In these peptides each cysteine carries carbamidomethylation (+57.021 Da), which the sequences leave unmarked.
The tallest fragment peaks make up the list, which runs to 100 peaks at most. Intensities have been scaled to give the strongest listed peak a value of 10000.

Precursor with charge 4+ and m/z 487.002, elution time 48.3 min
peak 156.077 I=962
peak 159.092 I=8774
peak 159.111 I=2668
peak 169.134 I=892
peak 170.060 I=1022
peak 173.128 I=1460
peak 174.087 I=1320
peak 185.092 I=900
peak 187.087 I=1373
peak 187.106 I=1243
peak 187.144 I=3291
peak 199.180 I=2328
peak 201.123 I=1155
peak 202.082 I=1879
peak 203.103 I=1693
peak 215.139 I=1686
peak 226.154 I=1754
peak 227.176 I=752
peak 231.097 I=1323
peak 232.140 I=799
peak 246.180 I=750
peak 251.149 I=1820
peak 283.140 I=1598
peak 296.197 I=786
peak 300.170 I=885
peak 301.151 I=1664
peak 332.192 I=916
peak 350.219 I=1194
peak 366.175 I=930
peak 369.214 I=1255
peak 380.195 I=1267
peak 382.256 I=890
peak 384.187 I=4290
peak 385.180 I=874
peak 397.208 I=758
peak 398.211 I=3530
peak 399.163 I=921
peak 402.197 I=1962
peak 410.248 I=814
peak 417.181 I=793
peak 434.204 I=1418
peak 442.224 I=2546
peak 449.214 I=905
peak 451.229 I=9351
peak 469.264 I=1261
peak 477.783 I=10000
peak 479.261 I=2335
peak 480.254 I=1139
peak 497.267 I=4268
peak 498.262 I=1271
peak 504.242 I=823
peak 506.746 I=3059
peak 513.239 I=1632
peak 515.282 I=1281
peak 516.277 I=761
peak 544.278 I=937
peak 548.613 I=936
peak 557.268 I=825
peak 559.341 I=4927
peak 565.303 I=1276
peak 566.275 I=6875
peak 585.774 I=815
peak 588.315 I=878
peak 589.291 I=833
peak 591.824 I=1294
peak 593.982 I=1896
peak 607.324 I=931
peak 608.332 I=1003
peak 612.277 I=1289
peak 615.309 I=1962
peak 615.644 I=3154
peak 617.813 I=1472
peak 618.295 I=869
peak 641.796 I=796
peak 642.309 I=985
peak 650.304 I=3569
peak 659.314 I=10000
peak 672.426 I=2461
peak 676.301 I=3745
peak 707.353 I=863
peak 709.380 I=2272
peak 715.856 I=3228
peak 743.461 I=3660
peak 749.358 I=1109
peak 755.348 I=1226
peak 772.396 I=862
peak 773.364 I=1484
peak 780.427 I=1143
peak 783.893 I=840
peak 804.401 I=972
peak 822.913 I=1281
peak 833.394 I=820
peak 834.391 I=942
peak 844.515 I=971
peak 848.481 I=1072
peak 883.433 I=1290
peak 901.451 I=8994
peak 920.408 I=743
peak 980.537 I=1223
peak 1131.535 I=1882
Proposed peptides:
#1 NSVTLIWTEPKYDGGHK, probability 99%
Calculated monoisotopic mass: 1943.9741 Da
Backbone bonds with an ion: 11 of 16
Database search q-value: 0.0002
Protein: Titin (Ttn, A2ASS6)
Protein positions: 22077-22093
Taxon: Mus musculus
Matched peaks: 398.211 y4, 513.239 y5, 676.301 y6, 804.401 y7, 901.451 y8, 451.229 y8++, 1131.535 y10, 566.275 y10++, 659.314 y11++, 715.856 y12++, 772.396 y13++, 822.913 y14++, 202.082 b2, 301.151 b3, 402.197 b4, 515.282 b5, 883.433 y8-H2O, 442.224 y8-H2O++, 506.746 y9-H2O++, 557.268 y10-H2O++, 650.304 y11-H2O++, 283.140 b3-H2O, 384.187 b4-H2O, 497.267 b5-H2O, 174.087 a2, 159.111 internal SV-CO, 173.128 internal VT-CO, 187.106 internal SV, 187.144 internal TL-CO, 199.180 internal LI-CO, 201.123 internal VT, 203.103 internal TE-CO, 215.139 internal TL, 226.154 internal PK, 227.176 internal LI, 231.097 internal TE, 300.170 internal IW, 504.242 internal PKYD, 159.092 W immonium

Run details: Source organism: Mus musculus. Sample conditions: material: tibialis anterior muscle (pooled); extract: diGly (K-ε-GG) ubiquitin remnant peptide enrichment. Proteins were proteolysed with trypsin. Spectra from Orbitrap Fusion Lumos, fragmentation method HCD.